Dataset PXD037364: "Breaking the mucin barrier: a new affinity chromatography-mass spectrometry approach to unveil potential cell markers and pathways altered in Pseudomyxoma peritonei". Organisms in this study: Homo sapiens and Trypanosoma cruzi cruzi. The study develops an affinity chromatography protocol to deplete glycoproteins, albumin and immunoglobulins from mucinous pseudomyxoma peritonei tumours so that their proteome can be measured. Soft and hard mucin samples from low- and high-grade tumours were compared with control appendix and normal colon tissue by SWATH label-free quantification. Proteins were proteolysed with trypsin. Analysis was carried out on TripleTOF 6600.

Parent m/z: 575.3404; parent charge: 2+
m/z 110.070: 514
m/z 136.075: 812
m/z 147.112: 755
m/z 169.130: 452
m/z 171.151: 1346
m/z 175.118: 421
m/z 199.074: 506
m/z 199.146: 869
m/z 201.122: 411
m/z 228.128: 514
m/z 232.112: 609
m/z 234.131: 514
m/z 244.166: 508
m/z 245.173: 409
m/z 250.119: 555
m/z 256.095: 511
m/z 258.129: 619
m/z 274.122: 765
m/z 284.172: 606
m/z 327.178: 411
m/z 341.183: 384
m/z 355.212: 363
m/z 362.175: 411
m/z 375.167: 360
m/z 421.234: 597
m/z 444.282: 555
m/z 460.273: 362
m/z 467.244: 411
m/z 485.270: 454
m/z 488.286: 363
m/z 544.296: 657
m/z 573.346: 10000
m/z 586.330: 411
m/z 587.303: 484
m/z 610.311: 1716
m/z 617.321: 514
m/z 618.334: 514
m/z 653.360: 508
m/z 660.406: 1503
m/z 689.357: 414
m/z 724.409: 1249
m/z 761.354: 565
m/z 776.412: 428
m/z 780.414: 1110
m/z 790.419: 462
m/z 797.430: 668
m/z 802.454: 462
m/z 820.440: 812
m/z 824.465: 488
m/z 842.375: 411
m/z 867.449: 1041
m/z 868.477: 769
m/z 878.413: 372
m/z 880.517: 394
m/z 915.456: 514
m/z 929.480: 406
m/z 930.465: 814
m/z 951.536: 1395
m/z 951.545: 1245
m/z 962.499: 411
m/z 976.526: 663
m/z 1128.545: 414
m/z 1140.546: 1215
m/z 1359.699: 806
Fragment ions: immonium H = 110.070 | y1 = 147.112 | a2 = 171.151 | b2 = 199.146 | y2 = 284.172 | y3 = 355.212 | y6 = 653.360 | y7 = 724.409 | y9 = 880.517 | y10 = 951.536
Putative peptide: VVAGVANALAHK [very strong]
Mods: none
Calculated monoisotopic mass: 1148.6666 Da
Intensity explained: 16%
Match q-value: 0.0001
Neutral mass: 1148.666 Da
Order taken from the database: G4-V5, N7-L9